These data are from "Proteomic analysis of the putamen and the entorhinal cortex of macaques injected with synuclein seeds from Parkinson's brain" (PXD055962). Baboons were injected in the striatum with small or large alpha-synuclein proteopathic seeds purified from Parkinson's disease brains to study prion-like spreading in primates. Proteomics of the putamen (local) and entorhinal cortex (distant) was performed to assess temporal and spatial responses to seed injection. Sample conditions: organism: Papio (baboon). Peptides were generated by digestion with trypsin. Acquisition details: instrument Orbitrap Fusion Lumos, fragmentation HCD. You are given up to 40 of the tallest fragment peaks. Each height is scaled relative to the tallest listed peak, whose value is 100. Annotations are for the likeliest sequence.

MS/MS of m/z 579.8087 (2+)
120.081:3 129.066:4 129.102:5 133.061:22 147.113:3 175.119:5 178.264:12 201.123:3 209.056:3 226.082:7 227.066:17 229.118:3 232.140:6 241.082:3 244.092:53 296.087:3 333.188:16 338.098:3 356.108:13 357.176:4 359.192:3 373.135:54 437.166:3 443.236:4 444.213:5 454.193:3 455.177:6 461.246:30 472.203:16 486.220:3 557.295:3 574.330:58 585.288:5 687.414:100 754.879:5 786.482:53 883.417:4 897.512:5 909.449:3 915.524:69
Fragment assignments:
y1 175.119
y2 232.140
y3 333.188
y4 461.246
y5 574.330
y6 687.414
y7 786.482
y8 915.524
b2 244.092
b3 373.135
b4 472.203
b5 585.288
y4-H2O 443.236
y8-H2O 897.512
b2-H2O 226.082
b2-NH3 227.066
b3-NH3 356.108
b4-H2O 454.193
b4-NH3 455.177
a5 557.295
internal EV-CO 201.123
internal EV 229.118
internal QEV 357.176
Possible identities:
* DQEVLLQTGR: 99%
Chemical formula: C48H83N15O18; Monoisotopic mass: 1157.6041 Da; Precursor error: -1.0 ppm; Matched intensity: 86%; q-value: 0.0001; Protein match: Rap1 GTPase-GDP dissociation stimulator 1 (RAP1GDS1, A0A096N2B1); Residues: 102-111; Observed mass: 1157.603 Da; Order taken from the database: D1-Q2